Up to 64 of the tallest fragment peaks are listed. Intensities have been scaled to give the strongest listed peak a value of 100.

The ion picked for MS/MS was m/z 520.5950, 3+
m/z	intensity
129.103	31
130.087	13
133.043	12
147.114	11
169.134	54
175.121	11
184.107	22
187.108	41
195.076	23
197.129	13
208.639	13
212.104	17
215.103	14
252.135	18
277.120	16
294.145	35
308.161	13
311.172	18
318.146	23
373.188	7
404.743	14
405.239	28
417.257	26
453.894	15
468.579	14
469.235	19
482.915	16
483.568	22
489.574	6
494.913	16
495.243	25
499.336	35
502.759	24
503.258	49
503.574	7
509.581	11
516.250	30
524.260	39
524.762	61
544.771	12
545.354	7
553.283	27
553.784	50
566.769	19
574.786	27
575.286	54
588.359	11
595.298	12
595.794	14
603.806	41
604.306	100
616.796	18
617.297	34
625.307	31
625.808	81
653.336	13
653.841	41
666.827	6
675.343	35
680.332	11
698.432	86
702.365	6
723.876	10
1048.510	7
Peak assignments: 524.260 = y(8)++; 294.145 = b(3)-NH3; 625.307 = y(10)++; 129.103 = y(1)-H2O; 574.786 = y(9)++; 417.257 = y(3); 195.076 = b(2)-NH3; 184.107 = a(2); 616.796 = y(10)-NH3++; 311.172 = b(3); 212.104 = b(2); 130.087 = y(1)-NH3; 133.043 = immonium C(cam); 147.114 = y(1); 588.359 = y(4)
Ranked matches:
  NPVTTGC(cam)NQK(carb)NRK, likely
Precursor neutral mass: 1558.763 Da

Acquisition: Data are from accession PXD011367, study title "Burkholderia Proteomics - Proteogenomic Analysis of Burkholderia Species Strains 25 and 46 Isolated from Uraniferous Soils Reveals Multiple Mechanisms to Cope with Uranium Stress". organism=Burkholderia sp. H5.7(2011). Enzyme: trypsin. The mass spectrometer used for acquisition was Q Exactive.